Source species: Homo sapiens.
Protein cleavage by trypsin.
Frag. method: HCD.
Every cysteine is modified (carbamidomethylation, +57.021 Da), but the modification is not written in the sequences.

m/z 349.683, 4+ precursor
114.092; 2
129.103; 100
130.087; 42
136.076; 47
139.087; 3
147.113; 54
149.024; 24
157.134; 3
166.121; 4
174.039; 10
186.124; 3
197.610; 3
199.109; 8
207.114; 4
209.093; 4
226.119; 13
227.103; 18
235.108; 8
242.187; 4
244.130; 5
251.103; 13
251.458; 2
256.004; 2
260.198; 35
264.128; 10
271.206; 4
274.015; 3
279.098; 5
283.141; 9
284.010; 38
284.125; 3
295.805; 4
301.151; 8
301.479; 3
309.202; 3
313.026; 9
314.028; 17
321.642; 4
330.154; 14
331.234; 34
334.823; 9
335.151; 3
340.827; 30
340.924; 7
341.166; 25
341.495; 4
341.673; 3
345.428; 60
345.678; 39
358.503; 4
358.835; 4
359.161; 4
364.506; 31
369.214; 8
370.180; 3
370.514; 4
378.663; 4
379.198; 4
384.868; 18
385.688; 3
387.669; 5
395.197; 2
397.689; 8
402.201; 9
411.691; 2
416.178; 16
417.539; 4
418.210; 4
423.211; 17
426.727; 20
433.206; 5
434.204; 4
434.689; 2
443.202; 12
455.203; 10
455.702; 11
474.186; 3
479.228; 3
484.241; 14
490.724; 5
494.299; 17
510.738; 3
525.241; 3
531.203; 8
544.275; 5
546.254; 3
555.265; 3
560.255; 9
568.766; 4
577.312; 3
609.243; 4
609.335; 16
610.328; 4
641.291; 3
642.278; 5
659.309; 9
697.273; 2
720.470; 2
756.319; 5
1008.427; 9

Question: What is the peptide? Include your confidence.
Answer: KDGKDDKDYALK
Certainty: confident, 99%

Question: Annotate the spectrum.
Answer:
  147.113 y1
  260.198 y2
  331.234 y3
  166.121 y3^2
  494.299 y4
  369.214 y6^2
  426.727 y7^2
  484.241 y8^2
  384.868 y10^3
  423.211 y11^3
  244.130 b2
  301.151 b3
  544.275 b5
  330.154 b6^2
  301.479 b8^3
  568.766 b10^2
  129.103 y1-18
  130.087 y1-17
  242.187 y2-18
  418.210 y7-17^2
  226.119 b2-18
  227.103 b2-17
  283.141 b3-18
  284.125 b3-17
  264.128 b5-17^2
  641.291 b6-18
  642.278 b6-17
  321.642 b6-17^2
  385.688 b7-17^2
  443.202 b8-17^2
  560.255 b10-17^2
  345.428 precursor-17^4
  186.124 internal-GK
  207.114 internal-YA-28
  235.108 internal-YA
  251.103 internal-DY-28
  279.098 internal-DY
  416.178 internal-DGKD
  474.186 internal-DDKD
  136.076 imm(Y)
  345.678 precursor-17^4 iso1